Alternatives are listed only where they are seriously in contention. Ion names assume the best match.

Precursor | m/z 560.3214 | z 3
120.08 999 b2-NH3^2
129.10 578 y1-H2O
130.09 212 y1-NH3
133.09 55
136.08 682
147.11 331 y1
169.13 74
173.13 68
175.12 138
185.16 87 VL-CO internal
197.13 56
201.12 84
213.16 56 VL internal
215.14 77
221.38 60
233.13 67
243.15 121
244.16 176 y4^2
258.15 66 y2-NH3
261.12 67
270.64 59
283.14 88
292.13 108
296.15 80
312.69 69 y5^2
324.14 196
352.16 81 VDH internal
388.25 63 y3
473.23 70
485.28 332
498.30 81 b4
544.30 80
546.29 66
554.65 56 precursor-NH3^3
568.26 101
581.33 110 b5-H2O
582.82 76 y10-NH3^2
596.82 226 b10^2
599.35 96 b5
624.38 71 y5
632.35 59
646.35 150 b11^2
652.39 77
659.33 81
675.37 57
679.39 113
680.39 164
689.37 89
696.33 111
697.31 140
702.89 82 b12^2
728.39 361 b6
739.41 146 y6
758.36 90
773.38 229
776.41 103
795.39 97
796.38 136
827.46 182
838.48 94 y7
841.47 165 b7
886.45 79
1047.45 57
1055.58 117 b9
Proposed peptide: RVLETELVDHVLQK
Conf.: 0.99
PTMs: none; Molecular formula: C74H127N21O23; Calculated monoisotopic mass: 1677.9414 Da; Precursor mass error: +0.6 ppm; Share of listed intensity explained: 50%; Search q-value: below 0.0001; Protein: eIF-2-alpha kinase GCN2 (EIF2AK4, Q9P2K8); Residues: 1476-1489; Taxon: Homo sapiens; Observed mass: 1677.942 Da

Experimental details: Sample from Homo sapiens. Peptides were generated by digestion with trypsin. The mass spectrometer used was Q Exactive HF-X, with HCD as the fragmentation method.